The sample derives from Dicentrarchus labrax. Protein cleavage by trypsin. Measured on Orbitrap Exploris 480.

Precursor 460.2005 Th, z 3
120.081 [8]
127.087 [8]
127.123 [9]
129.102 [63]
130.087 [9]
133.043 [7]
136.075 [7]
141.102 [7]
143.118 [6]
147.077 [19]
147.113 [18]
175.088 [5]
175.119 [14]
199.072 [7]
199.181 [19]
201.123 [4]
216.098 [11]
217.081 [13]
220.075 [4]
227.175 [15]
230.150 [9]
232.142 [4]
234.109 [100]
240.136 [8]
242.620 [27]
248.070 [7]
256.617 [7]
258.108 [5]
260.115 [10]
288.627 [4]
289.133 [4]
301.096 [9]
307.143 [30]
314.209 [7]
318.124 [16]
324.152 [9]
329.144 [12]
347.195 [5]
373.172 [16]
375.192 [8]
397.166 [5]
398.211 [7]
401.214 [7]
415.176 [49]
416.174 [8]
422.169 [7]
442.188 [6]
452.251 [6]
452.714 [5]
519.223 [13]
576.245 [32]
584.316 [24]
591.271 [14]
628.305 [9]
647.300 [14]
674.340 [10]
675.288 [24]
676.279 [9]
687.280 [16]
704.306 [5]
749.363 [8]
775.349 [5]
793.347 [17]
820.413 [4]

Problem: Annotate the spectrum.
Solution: y1 (147.113); y2 (307.143); y3 (422.169); y4 (519.223); y4²⁺ (260.115); y5 (576.245); y5²⁺ (288.627); y6 (704.306); b2 (318.124); b3 (415.176); b4²⁺ (256.617); b5 (675.288); y1-H2O (129.102); y1-NH3 (130.087); y2-H2O (289.133); y6-NH3 (687.280); b2-NH3 (301.096); b3-H2O (397.166); b5-H2O²⁺ (329.144); a1 (133.043); a5 (647.300); immonium Y (136.075)

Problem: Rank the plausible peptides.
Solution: C(+57.02)R(+0.98)PPYQGPDC(+57.02)K
Posterior probability: 0.90

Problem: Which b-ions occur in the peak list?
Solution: b2, b3, b4 and b5.

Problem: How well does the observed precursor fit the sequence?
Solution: The mass error is -0.6 ppm, as the calculated m/z is 460.2008.